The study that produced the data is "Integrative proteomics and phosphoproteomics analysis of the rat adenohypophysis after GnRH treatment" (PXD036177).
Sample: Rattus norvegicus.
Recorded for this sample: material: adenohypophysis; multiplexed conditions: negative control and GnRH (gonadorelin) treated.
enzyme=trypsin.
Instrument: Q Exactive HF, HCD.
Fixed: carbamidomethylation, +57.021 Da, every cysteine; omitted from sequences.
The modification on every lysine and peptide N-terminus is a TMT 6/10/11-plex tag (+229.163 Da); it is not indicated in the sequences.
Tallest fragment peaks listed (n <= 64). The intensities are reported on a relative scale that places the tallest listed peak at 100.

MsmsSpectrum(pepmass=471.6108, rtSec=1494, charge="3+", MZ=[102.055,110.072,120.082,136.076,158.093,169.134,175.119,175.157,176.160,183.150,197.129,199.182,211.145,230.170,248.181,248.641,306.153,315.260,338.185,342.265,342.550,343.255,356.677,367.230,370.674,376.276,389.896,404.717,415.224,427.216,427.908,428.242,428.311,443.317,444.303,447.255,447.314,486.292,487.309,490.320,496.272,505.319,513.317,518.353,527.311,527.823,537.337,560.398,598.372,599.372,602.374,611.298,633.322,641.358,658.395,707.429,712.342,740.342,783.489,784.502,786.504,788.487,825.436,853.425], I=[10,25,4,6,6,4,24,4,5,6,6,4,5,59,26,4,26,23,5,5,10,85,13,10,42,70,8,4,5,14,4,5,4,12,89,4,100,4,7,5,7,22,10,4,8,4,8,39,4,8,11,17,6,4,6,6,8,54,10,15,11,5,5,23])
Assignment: HEDELLAK (secure)
PTMs: only the fixed ones; Elemental formula: C57[13C]8H107N13[15N]2O19; Calculated mass: 1411.8077 Da; Precursor mass error: +2.0 ppm; Cleavages seen: 7 of 7; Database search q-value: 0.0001; Source protein: Myosin-9 (Myh9, Q62812); Organism: Rattus norvegicus; Residues whose order the peaks leave open: none
Peak identities:
m/z 102.06: immonium E
m/z 110.07: immonium H
m/z 230.17: tag ion
m/z 248.64: b2^2
m/z 306.15: b3^2
m/z 367.23: b1
m/z 370.67: b4^2
m/z 376.28: y1
m/z 427.22: b5^2
m/z 447.31: y2
m/z 496.27: b2
m/z 560.40: y3
m/z 611.30: b3
m/z 712.34: a4
m/z 740.34: b4
m/z 825.44: a5
m/z 853.43: b5